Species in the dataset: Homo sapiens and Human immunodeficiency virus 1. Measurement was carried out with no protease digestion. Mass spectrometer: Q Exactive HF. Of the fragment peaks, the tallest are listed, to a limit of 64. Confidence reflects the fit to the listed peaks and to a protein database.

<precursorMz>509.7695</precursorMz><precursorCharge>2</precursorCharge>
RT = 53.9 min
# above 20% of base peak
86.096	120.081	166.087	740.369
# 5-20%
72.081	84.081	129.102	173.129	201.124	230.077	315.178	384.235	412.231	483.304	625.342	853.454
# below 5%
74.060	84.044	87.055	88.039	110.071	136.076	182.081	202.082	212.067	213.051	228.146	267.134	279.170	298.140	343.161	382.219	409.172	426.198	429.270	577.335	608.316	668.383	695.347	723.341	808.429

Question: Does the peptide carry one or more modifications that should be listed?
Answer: Negative.

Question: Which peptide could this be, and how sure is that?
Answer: {"RASPVNDIF": "almost certain"}

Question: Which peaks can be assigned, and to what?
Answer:
ion	m/z
y1 +F	166.087
y2 +I	279.170
b2 +RA	228.146
b3 +S	315.178
b4 +P	412.231
b6 +VN	625.342
b7 +D	740.369
b8 +I	853.454
b6-NH3	608.316
b7-NH3	723.341
a4	384.235
int(ND-CO)	202.082
int(ND)	230.077
int(NDI)	343.161
int(PVND)	426.198
V immonium	72.081
L/I immonium	86.096
N immonium	87.055
D immonium	88.039
F immonium	120.081

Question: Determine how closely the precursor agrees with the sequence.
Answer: Compared with the calculated m/z (509.7694), the error amounts to +0.1 ppm.

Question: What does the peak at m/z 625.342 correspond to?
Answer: The ion at m/z 625.342 is b6, corresponding to the first 6 residues (RASPVN), charge 1+.

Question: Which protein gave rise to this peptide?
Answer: Endoplasmic reticulum lectin 1 (ERLEC1, Q96DZ1, Homo sapiens), residues 252 to 260.

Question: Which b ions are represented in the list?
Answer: b2, b3, b4, b6, b7 and b8.